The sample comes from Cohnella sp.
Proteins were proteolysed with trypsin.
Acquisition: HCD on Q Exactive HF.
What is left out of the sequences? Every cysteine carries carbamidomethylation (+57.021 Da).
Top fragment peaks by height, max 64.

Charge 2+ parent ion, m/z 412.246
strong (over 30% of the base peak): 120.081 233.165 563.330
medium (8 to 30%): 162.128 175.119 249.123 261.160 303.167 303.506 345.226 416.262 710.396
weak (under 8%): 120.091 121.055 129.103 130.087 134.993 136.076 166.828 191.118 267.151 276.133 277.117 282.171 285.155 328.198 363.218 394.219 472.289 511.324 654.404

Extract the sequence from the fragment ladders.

The neutral mass of the precursor (m/z 412.246, 2+) is 822.477 Da.

y series, read from the C-terminus, beginning at water plus a proton (19.018):
y1 175.119: +156.101 = R
y3 345.226: +170.107 = perhaps A + V, or G + L/I (order unknown)
y4 416.262: +71.036 = A
y5 563.330: +147.068 = F
y6 710.396: +147.066 = F
The gap from the last y ion to the whole peptide (MH+) is 113.09, which corresponds to L/I

These steps get as far as LFFA(170.107 Da)R, leaving the gaps open. L stands for leucine or isoleucine, which have the same mass.

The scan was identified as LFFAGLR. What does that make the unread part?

170.107 = GL (calculated 170.106)
Its calculated mass is 822.475 Da, and the precursor gives 822.477.

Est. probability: 0.98
Fragment annotation: 175.119 y1, 345.226 y3, 416.262 y4, 563.330 y5, 282.171 y5++, 710.396 y6, 261.160 b2, 328.198 y3-NH3, 233.165 a2, 276.133 internal FAG, 120.081 imm F